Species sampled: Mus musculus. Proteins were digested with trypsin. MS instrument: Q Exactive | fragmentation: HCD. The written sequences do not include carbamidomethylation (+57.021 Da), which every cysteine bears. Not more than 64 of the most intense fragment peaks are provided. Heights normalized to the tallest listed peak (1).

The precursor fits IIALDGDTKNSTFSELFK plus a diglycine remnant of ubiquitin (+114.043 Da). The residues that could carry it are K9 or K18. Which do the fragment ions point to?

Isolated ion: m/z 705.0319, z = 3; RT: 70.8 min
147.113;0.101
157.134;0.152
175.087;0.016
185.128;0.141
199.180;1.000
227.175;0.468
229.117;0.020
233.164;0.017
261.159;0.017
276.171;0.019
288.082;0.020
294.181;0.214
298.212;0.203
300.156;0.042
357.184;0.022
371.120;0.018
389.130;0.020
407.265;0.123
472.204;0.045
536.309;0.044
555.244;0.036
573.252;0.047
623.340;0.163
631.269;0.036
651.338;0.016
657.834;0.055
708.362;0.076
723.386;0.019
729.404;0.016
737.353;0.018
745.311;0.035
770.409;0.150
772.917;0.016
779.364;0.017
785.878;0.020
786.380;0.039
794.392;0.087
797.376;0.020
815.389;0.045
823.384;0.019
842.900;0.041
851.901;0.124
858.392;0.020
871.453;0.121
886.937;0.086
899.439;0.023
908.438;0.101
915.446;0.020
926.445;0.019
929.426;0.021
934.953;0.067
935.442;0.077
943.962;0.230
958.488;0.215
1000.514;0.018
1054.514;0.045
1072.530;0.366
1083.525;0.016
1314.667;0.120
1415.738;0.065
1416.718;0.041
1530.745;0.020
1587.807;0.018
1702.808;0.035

K9 bears the modification, and the peptide is IIALDGDTK[GG]NSTFSELFK. A fit to y2 at 294.181, y5 at 623.340 and y8 at 958.488 is obtained with K9 and not with K18.

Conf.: 0.99
Fragment assignments:
| m/z | ion |
|---|---|
| 147.113 | y1 |
| 157.134 | IA-CO internal |
| 185.128 | IA internal |
| 199.180 | a2 |
| 227.175 | b2 |
| 229.117 | LD internal |
| 233.164 | LF-CO internal |
| 261.159 | LF internal |
| 276.171 | y2-H2O |
| 288.082 | DGD internal |
| 294.181 | y2 |
| 298.212 | b3 |
| 300.156 | ALD internal |
| 389.130 | DGDT internal |
| 407.265 | y3 |
| 536.309 | y4 |
| 623.340 | y5 |
| 657.834 | y10++ |
| 708.362 | y11++ |
| 770.409 | y6 |
| 785.878 | y13-NH3++ |
| 794.392 | y13++ |
| 842.900 | y14-H2O++ |
| 851.901 | y14++ |
| 871.453 | y7 |
| 899.439 | y15-H2O++ |
| 908.438 | y15++ |
| 934.953 | y16-H2O++ |
| 935.442 | y16-NH3++ |
| 943.962 | y16++ |
| 958.488 | y8 |
| 1054.514 | y9-H2O |
| 1072.530 | y9 |
| 1314.667 | y10 |
| 1530.745 | y12 |
| 1702.808 | y14 |